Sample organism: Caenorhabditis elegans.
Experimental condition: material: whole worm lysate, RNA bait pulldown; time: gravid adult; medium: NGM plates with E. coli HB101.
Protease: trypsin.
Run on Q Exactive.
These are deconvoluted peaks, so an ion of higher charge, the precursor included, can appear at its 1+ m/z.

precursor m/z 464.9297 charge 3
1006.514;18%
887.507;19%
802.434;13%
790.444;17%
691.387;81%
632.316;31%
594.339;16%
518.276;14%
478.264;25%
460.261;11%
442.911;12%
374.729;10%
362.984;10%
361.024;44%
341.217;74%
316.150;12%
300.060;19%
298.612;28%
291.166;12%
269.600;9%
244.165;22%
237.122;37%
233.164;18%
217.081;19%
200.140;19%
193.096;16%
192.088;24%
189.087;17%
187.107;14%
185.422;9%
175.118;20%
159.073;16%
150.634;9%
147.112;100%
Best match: DRFVNLGIHPPK [0.99]
Precursor error: -0.1 ppm; Matched intensity: 31%; Cleavages seen: 6 of 11; Protein's organism: Caenorhabditis elegans; Stretches of unproven order: D1-V4, L6-G7, I8-H9
Annotation:
- y1, 147.112
- y2, 244.165
- y3, 341.217
- b4, 518.276
- b5, 632.316
- b7, 802.434